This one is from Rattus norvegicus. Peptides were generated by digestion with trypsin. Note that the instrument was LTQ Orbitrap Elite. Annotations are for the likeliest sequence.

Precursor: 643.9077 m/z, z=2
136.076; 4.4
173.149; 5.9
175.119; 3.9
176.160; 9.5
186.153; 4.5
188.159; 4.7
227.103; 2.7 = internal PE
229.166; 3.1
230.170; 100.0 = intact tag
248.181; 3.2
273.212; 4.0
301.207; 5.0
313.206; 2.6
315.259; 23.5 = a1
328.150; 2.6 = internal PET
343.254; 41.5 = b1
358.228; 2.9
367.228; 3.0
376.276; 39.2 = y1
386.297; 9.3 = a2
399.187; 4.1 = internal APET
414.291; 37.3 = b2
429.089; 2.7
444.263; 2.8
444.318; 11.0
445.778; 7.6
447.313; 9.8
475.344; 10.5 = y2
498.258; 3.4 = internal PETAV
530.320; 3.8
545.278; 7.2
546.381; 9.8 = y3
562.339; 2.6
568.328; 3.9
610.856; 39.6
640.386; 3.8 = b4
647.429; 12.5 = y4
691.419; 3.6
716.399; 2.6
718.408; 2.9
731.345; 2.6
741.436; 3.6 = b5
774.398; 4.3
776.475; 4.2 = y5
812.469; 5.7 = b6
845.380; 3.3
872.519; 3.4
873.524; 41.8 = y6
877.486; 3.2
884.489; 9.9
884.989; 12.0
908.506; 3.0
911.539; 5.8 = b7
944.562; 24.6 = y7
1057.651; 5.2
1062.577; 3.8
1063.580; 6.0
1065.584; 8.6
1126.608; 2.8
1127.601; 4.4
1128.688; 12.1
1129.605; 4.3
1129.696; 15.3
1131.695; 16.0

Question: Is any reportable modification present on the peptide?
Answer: Yes, the peptide is modified: a TMT 6/10/11-plex tag on the N-terminus and a TMT 6/10/11-plex tag on K8.

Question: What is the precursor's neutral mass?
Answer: The value is 1285.801 Da, the product of (m/z − 1.00728) and 2.

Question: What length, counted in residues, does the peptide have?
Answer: The peptide has 8 residues.

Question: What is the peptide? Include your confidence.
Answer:
#1 [TMT6plex]-IAPETAVK[TMT6plex] 99%

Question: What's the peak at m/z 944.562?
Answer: The peak at m/z 944.562 is the ion y7, which here means the last 7 residues (APETAVK), charge 1+.

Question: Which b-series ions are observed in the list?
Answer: b1, b2, b4, b5, b6 and b7.

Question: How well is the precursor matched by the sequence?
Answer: The calculated value is m/z 643.9078, and the resulting error is -0.2 ppm.

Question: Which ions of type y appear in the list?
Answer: y1, y2, y3, y4, y5, y6 and y7.